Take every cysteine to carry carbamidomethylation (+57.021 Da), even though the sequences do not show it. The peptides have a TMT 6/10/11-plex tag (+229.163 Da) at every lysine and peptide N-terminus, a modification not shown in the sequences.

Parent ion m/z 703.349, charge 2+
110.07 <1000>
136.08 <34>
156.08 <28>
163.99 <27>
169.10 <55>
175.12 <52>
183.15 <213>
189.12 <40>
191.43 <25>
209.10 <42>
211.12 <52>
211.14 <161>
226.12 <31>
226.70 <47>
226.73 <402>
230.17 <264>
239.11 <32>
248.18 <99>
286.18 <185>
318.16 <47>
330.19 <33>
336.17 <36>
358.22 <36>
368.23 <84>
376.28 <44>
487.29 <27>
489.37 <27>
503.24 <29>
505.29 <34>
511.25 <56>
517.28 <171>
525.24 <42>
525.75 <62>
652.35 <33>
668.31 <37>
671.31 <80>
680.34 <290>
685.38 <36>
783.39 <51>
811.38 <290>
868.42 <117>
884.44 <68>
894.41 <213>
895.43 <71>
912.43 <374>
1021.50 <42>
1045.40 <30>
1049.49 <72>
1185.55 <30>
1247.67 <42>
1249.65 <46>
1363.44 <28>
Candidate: SAEYMTHAPLG
Chance of being right: 99%
Mods: only the fixed ones | Formula: C59[13C]4H97N14[15N]O19S | Theoretical neutral mass: 1404.6910 Da | Explained intensity: 69% | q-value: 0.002 | From protein: Photosystem II CP43 reaction center protein (psbC, P56778) | Protein's organism: Arabidopsis thaliana | Neutral mass: 1404.683 Da | Residues the ladder does not order: S1-E3, L10-G11
Assignments: {"imm H": 110.07, "imm Y": 136.08, "int AP": 169.10, "int PL-CO": 183.15, "y2": 189.12, "int HA": 209.10, "int TH-CO": 211.12, "int PL": 211.14, "cleaved tag": 230.17, "int TH": 239.11, "y3": 286.18, "b3": 517.28, "b7²⁺": 525.24, "a4": 652.35, "b4": 680.34, "a5": 783.39, "b5": 811.38, "a6": 884.44, "b6-H2O": 894.41, "b6-H2O 13C": 895.43, "b6": 912.43, "a7": 1021.50, "b7": 1049.49}

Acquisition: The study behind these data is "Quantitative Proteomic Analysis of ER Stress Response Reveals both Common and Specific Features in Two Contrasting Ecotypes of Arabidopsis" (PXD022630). The sample analysed here came from Arabidopsis thaliana. The sample: material: whole seedlings. Proteins were proteolysed with trypsin. Peptides were fragmented with HCD and the spectra were recorded on Q Exactive.